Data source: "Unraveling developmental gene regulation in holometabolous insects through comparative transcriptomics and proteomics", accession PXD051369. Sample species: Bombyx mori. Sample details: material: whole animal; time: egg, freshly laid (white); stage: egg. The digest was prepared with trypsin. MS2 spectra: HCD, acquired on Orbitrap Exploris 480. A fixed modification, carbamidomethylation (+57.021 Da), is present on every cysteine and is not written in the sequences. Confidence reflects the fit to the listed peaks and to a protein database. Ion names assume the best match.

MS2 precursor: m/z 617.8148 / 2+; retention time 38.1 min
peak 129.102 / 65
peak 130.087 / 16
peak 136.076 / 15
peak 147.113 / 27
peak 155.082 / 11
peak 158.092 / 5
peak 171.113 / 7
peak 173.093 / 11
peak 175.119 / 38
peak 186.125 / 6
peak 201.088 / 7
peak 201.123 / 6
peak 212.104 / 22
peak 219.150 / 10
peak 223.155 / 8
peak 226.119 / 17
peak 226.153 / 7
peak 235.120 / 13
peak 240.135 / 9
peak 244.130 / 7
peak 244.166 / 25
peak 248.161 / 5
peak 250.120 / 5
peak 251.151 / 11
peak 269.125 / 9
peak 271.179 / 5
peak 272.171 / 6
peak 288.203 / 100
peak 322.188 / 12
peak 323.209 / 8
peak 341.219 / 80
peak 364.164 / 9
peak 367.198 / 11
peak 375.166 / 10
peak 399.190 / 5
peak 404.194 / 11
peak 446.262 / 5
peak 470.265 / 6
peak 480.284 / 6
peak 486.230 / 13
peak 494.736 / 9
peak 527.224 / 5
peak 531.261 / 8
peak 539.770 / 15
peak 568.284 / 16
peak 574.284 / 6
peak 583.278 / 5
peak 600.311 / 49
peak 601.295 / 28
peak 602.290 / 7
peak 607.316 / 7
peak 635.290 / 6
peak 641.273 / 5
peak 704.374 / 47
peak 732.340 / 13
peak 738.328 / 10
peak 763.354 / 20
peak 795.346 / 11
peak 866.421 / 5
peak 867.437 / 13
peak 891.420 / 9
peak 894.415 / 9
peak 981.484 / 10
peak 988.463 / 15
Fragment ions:
- 341.219: y3
- 129.102: a2
- 704.374: y6
- 147.113: y1
- 244.166: y2
- 130.087: y1-NH3
- 568.284: y10(2+)
- 136.076: Y immonium
- 539.770: y9(2+)
- 867.437: y7
- 981.484: y8
- 375.166: int(PNY)
- 364.164: int(PHE)
- 269.125: int(GPN)
- 894.415: b8
- 323.209: y3-H2O
- 531.261: b5
- 226.153: a3
- 607.316: y5
- 470.265: y4
- 527.224: int(YPHE)
- 866.421: a8
Assignment: VGPNYPHEPPK
Match confidence: very high, 99%
Mods: none; Elemental formula: C57H83N15O16; Monoisotopic mass: 1233.6142 Da; Intensity explained: 42%; Cleavages seen: 10 of 10; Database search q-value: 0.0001; Neutral mass: 1233.615 Da